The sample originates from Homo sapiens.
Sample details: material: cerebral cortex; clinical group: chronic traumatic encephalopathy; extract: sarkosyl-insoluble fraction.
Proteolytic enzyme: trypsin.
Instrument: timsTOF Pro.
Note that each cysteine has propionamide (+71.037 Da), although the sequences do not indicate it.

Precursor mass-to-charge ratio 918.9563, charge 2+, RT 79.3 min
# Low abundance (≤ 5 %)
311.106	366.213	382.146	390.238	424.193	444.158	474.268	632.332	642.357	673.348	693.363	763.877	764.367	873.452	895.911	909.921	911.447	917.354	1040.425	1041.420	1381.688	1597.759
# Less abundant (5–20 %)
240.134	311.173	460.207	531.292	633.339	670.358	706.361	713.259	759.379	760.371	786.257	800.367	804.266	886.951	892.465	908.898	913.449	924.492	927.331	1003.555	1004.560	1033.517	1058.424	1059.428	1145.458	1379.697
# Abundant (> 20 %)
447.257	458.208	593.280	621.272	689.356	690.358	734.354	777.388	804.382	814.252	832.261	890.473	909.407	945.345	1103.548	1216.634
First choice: [Formyl]-VQAMYIWIDGTGEGLR
How sure: 90%
Precursor mass error: +5.7 ppm
Cleavages seen: 8 of 15
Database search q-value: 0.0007
Taxon: Homo sapiens
Observed mass: 1835.898 Da
Stretches of unproven order: V1-M4, W7-I8, E13-R16
Fragment matches: 458.21 = b(4), 474.27 = y(4), 531.29 = y(5), 593.28 = a(5), 621.27 = b(5), 632.33 = y(6), 689.36 = y(7), 690.36 = y(12)++, 706.36 = a(6), 734.35 = b(6), 804.38 = y(8), 1033.52 = b(8), 1103.55 = y(10), 1216.63 = y(11), 1379.70 = y(12)